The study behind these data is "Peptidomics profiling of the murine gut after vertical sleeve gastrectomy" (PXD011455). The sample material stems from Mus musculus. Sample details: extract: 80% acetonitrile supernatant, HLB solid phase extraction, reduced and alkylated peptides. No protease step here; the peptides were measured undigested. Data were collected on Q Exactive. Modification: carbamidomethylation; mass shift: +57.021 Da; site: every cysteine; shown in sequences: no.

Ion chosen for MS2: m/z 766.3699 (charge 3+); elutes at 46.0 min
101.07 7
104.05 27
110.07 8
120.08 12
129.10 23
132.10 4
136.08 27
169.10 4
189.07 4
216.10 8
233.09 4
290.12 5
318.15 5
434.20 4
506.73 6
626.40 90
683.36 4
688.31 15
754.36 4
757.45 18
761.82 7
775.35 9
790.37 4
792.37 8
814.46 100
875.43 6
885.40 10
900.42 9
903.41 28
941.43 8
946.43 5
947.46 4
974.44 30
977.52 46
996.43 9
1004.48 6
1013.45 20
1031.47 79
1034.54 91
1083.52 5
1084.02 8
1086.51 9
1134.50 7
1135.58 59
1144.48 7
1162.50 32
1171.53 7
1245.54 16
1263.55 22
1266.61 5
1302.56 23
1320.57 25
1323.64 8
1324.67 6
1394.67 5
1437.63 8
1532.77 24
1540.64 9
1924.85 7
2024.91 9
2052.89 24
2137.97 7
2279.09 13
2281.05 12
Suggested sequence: MGTNRGASQAGMTGYGMPRQIL [very strong, 99%]
Modifications: none; Elemental formula: C94H157N31O30S3; Monoisotopic mass: 2296.0875 Da; Explained intensity: 81%; Bonds covered: 18 of 21; Protein: Transgelin-2 (Tagln2, Q9WVA4); Observed mass: 2296.088 Da
Annotation: 101.07 is immonium Q; 104.05 is immonium M; 132.10 is y1; 136.08 is immonium Y; 189.07 is b2; 216.10 is int. TN; 233.09 is int. MT; 290.12 is b3; 626.40 is y5; 688.31 is b7; 757.45 is y6; 761.82 is b16-H2O^2+; 775.35 is b8; 814.46 is y7; 885.40 is b9-H2O; 903.41 is b9; 947.46 is y18^2+; 974.44 is b10; 977.52 is y8; 1004.48 is y19^2+; 1013.45 is b11-H2O; 1031.47 is b11; 1034.54 is y9; 1083.52 is y21^2+; 1134.50 is a12; 1135.58 is y10; 1144.48 is b12-H2O; 1162.50 is b12; 1245.54 is b13-H2O; 1263.55 is b13; 1266.61 is y11; 1302.56 is b14-H2O; 1320.57 is b14; 1323.64 is y12; 1394.67 is y13; 1540.64 is b16; 1924.85 is b19; 2024.91 is a20; 2052.89 is b20